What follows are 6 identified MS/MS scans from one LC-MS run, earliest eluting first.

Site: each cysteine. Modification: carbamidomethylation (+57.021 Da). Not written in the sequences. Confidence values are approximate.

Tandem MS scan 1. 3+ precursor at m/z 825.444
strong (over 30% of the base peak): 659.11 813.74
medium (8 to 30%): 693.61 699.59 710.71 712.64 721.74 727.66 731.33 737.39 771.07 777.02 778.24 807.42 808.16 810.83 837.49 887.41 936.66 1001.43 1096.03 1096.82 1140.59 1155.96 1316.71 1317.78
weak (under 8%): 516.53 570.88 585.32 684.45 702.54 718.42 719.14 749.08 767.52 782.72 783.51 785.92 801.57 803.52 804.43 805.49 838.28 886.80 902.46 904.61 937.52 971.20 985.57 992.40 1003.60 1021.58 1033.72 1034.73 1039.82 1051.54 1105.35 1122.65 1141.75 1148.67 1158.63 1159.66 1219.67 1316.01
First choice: ETDK[Label:13C(6)]EVVLTHPADETTSVHILK[Label:13C(6)] (99%)
Explained intensity: 44%
Source protein: Glucose-6-phosphate 1-epimerase (YMR099C, Q03161)
Precursor neutral mass: 2473.310 Da
Annotated peaks: 516.53 = y4, 659.11 = y12²⁺, 684.45 = y6-H2O, 699.59 = b19³⁺, 702.54 = y6, 710.71 = y19³⁺, 712.64 = b13-H2O²⁺, 721.74 = b13²⁺, 727.66 = y13²⁺, 737.39 = b20³⁺, 785.92 = b14²⁺, 803.52 = y7, 807.42 = b7, 887.41 = b16²⁺ or y8-NH3, 902.46 = b8-H2O, 904.61 = y8, 1003.60 = b9-H2O, 1021.58 = b9, 1033.72 = y9, 1034.73 = y9+i, 1096.03 = b20-H2O²⁺, 1122.65 = y20²⁺, 1140.59 = b10-H2O, 1141.75 = b10-H2O+i, 1148.67 = y10, 1158.63 = b10, 1159.66 = b10+i, 1219.67 = y11, 1316.71 = y12, 1317.78 = y12+i

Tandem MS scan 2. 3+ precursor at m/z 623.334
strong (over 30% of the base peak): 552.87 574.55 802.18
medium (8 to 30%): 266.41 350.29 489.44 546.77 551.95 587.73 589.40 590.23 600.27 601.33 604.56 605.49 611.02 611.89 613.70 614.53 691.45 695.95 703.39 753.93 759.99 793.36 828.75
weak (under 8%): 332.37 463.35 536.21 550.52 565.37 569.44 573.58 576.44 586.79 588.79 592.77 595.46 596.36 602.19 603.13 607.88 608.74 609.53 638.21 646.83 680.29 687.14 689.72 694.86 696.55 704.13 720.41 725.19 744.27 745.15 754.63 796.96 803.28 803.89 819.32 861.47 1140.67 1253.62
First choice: VIHIIDTNEHSEVDLK[Label:13C(6)] (99%)
Explained intensity: 43%
Source protein: Ethanolamine kinase (EKI1, Q03764)
Precursor neutral mass: 1866.980 Da
Annotated peaks: 266.41 = y2, 350.29 = b3, 552.87 = y14³⁺, 576.44 = b5, 586.79 = b10²⁺, 589.40 = y10²⁺, 646.83 = y11²⁺, 691.45 = b6, 696.55 = y6, 703.39 = y12²⁺, 759.99 = y13²⁺, 793.36 = b14-H2O²⁺ or b14-NH3²⁺, 802.18 = b14²⁺, 828.75 = y14²⁺

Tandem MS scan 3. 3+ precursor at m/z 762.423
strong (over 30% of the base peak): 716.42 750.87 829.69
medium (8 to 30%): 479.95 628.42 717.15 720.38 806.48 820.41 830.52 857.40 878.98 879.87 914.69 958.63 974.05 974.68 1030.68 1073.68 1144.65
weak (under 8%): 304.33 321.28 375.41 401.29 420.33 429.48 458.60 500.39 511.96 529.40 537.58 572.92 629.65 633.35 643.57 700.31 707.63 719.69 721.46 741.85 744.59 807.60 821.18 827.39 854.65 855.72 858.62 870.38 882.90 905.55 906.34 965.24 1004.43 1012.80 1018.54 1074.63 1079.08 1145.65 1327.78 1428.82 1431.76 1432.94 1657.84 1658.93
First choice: K[Label:13C(6)]PILAVPEPALADTHSEEISR[Label:13C(6)] (90%)
Explained intensity: 39%
Source protein: Nucleoside transporter FUN26 (FUN26, P31381)
Precursor neutral mass: 2284.247 Da
Annotated peaks: 511.96 = b10²⁺, 529.40 = b5, 628.42 = b6, 716.42 = y13²⁺, 820.41 = y15-H2O²⁺, 829.69 = y15²⁺, 854.65 = b8, 855.72 = b8+i, 878.98 = y16²⁺, 905.55 = y17-H2O²⁺, 914.69 = y17²⁺, 1431.76 = y13, 1432.94 = y13+i, 1657.84 = y15, 1658.93 = y15+i

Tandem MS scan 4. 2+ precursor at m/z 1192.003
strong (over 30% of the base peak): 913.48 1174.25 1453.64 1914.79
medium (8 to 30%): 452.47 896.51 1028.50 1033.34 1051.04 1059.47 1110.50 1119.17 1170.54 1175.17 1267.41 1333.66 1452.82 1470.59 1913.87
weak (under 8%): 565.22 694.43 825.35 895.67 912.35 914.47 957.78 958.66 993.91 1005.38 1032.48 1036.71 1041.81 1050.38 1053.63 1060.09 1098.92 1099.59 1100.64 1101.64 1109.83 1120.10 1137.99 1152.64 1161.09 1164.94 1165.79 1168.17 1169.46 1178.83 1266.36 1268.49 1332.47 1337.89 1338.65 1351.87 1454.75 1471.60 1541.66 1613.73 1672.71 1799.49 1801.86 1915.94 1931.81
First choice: QHMANEMAHYAADCWDGELK[Label:13C(6)] (99%)
Explained intensity: 54%
Source protein: Glycine--tRNA ligase 1, mitochondrial (GRS1, P38088)
Precursor neutral mass: 2381.991 Da
Annotated peaks: 452.47 = y4, 565.22 = b5-NH3, 694.43 = b6-NH3, 825.35 = b7-NH3, 896.51 = b8-NH3 or y7-NH3, 913.48 = y7 or b8, 993.91 = y17²⁺, 1028.50 = y8, 1032.48 = b9-H2O, 1033.34 = b9-NH3, 1059.47 = y18²⁺ or b18²⁺, 1099.59 = y9, 1100.64 = y9+i, 1119.17 = y19-H2O²⁺, 1152.64 = y10-H2O, 1170.54 = y10, 1267.41 = b11-NH3, 1268.49 = b11-NH3+i, 1333.66 = y11, 1338.65 = b12-NH3, 1452.82 = b13-H2O or y12-H2O, 1453.64 = b13-NH3 or y12-NH3, 1470.59 = b13 or y12, 1541.66 = y13, 1613.73 = b14-NH3, 1672.71 = y14, 1801.86 = y15, 1913.87 = b16-H2O, 1914.79 = b16-NH3, 1931.81 = b16

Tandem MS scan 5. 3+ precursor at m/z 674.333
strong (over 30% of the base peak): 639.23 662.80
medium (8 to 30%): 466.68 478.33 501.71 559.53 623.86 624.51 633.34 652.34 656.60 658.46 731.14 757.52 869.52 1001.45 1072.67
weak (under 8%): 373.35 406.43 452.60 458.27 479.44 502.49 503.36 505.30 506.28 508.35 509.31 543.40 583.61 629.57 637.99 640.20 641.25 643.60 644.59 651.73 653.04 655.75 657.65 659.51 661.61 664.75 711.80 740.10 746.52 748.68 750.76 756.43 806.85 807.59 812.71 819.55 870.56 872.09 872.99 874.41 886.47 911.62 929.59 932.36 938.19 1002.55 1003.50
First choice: QAAIHQNWADEVDYLNK[Label:13C(6)] (99%)
Explained intensity: 23%
Source protein: S-adenosylmethionine decarboxylase proenzyme (SPE2, P21182)
Precursor neutral mass: 2019.977 Da
Annotated peaks: 501.71 = y8²⁺ or b9-H2O²⁺, 543.40 = y4, 559.53 = b10-H2O²⁺, 623.86 = b11-H2O²⁺, 658.46 = y5, 659.51 = y5+i, 731.14 = b13-H2O²⁺, 757.52 = y6, 819.55 = y13²⁺, 886.47 = y7, 911.62 = y15²⁺, 1001.45 = y8, 1072.67 = y9

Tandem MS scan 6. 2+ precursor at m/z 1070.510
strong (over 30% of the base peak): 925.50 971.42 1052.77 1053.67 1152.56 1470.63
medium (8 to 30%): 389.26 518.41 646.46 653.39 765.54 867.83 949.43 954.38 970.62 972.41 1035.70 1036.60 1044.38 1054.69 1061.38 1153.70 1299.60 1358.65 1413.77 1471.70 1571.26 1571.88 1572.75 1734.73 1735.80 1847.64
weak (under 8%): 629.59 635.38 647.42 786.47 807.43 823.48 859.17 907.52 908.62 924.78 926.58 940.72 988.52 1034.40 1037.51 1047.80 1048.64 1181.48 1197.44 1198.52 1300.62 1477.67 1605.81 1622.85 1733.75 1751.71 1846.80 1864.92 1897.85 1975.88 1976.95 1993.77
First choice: QNYYTGNFVQCLQEIEK[Label:13C(6)] (99%)
Explained intensity: 70%
Source protein: Coatomer subunit epsilon (SEC28, P40509)
Precursor neutral mass: 2139.005 Da
Annotated peaks: 389.26 = b3-NH3, 518.41 = y8-H2O²⁺, 635.38 = y5-NH3, 653.39 = b5-NH3, 765.54 = y6, 786.47 = y13²⁺, 823.48 = b7-H2O, 867.83 = y14²⁺, 907.52 = y7-H2O, 925.50 = y7, 926.58 = y7+i, 949.43 = y15²⁺, 971.42 = b8-NH3, 972.41 = b8-NH3+i, 988.52 = b8, 1036.60 = y8-NH3, 1037.51 = y8-NH3+i, 1053.67 = y8, 1054.69 = y8+i, 1061.38 = parent-H2O²⁺, 1152.56 = y9, 1153.70 = y9+i, 1197.44 = b10-H2O, 1198.52 = b10-NH3, 1299.60 = y10, 1300.62 = y10+i, 1358.65 = b11-NH3, 1413.77 = y11, 1470.63 = y12, 1471.70 = y12+i, 1571.88 = y13, 1572.75 = y13+i, 1734.73 = y14, 1735.80 = y14+i, 1897.85 = y15, 1993.77 = y16-H2O

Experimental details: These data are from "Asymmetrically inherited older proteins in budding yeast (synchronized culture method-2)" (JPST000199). Organism of origin: Saccharomyces cerevisiae. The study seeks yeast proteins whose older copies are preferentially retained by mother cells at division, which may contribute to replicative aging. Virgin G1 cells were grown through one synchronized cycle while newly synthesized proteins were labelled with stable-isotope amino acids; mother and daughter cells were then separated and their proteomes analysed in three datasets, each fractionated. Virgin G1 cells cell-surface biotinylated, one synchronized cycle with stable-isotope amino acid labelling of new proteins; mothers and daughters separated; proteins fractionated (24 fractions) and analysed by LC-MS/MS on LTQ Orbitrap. The sample: run type: fraction series; material: mother cells; time: one synchronized cell cycle from virgin G1 cells; fraction: 6. Enzyme: trypsin. The peptides were measured on LTQ Orbitrap. Fragment masses are of low resolution, good to about 0.5 m/z.